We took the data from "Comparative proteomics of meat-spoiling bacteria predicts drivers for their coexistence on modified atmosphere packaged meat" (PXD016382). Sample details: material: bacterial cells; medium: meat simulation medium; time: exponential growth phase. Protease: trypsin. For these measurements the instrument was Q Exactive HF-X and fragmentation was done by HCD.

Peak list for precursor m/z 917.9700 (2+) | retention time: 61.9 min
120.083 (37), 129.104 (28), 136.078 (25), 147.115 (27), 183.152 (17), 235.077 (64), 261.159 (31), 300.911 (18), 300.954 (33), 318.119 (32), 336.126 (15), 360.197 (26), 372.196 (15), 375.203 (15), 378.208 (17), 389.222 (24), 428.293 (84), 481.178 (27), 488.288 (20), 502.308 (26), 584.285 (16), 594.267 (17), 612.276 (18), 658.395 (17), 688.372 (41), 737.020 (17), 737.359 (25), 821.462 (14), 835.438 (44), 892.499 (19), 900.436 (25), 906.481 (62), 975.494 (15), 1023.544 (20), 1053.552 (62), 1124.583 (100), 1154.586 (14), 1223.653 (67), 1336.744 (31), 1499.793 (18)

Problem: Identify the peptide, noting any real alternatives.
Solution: M[Oxidation]STYLVAFAFGELQNK
Estimated probability: 99%

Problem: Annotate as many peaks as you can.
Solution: {"147.115": "y1 +K", "261.159": "y2 +N", "389.222": "y3 +Q", "502.308": "y4 +L", "688.372": "y6 +GE", "835.438": "y7 +F", "906.481": "y8 +A", "1053.552": "y9 +F", "1124.583": "y10 +A", "1223.653": "y11 +V", "1336.744": "y12 +L", "1499.793": "y13 +Y", "235.077": "b2 +M[Oxidation]S", "336.126": "b3 +T", "612.276": "b5 +YL", "129.104": "y1-H2O", "372.196": "y3-NH3", "318.119": "b3-H2O", "481.178": "b4-H2O", "594.267": "b5-H2O", "584.285": "a5", "360.197": "internal TYL-H2O", "378.208": "internal TYL", "120.083": "imm. F", "136.078": "imm. Y"}
Looks chimeric with: DSDFSEMMAYAVLNGGK [z=2] - y4 375.203, y5 488.288, y7 658.395, y8 821.462, y9 892.499, y10 1023.544, y11 1154.586